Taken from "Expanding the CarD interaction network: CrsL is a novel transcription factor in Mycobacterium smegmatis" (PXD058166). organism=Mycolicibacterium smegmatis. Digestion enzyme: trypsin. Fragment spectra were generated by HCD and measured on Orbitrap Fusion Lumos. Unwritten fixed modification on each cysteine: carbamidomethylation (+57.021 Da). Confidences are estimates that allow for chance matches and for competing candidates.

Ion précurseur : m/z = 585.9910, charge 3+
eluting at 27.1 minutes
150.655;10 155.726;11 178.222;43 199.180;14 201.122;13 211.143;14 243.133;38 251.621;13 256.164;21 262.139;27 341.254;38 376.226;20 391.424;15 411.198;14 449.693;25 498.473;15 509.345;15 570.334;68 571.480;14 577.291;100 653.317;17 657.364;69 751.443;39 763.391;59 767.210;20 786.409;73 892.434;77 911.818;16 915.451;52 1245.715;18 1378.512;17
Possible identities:
1) KVLPANQIESVSSVER 0.90
Monoisotopic mass: 1754.9527 Da; Explained intensity: 38%; Bonds covered: 6 of 15; From protein: Pyruvate ferredoxin/flavodoxin oxidoreductase family protein (MSMEG_5100, A0R2G2); Protein's organism: Mycolicibacterium smegmatis
Ions assigned: y5 577.291; y7 763.391; y8 892.434; b3 341.254; b5 509.345; b7 751.443; b7^2+ 376.226; b2-17 211.143; int(PANQ) 411.198
Probably mixed in: AALEESPLGGAR, 2+, precursor 585.81. Ions: b3 256.164; y6 570.334; y7 657.364; y8 786.409; y9 915.451